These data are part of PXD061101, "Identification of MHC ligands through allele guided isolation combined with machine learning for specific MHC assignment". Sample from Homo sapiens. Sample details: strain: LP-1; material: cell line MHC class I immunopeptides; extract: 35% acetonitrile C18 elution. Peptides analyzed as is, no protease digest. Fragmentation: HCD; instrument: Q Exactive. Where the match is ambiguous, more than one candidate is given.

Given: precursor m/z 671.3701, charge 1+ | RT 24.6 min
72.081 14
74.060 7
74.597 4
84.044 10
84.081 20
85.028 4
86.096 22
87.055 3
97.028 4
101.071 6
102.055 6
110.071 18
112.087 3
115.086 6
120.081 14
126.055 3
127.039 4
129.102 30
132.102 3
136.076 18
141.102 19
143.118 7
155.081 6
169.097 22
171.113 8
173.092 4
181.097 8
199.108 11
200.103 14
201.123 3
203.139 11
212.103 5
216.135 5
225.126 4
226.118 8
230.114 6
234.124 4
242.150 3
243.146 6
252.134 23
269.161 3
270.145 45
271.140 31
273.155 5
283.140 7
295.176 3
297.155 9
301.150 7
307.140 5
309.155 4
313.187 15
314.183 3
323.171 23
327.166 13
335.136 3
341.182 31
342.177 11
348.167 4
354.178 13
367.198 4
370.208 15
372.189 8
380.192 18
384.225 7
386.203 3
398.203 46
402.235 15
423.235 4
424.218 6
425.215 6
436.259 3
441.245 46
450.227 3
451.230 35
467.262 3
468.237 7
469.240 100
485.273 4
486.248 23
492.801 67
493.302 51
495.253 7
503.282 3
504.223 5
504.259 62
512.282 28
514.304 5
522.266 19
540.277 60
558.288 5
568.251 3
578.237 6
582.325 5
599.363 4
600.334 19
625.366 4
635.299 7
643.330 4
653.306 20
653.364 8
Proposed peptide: APTAGAAL
Confidence in the match: near certain
Next best: -
Modified residues: none
Mass error: -3.2 ppm
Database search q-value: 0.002
Source protein: Angiopoietin-related protein 4 (ANGPTL4, Q9BY76)
Stretches of unproven order: none
Peaks accounted for: {"b6": 469.24, "b7": 540.28, "a6": 441.25, "b5": 398.20, "b3": 270.15, "b6-18": 451.23, "b4": 341.18, "AGAA internal": 271.14, "a7": 512.28, "b4-18": 323.17, "imm(L/I)": 86.10, "b2": 169.10, "a2": 141.10, "b7-18": 522.27, "y7": 600.33, "b5-18": 380.19, "a5": 370.21, "y5": 402.24, "y4-18": 313.19, "AGA internal": 200.10, "PTAG internal": 327.17, "y2": 203.14, "prec-18": 653.36, "TAGA internal": 301.15, "imm(T)": 74.06, "TAG internal": 230.11, "TAG-18 internal": 212.10, "y7-18": 582.33, "y6-18": 485.27, "y1": 132.10, "y6": 503.28, "a3": 242.15}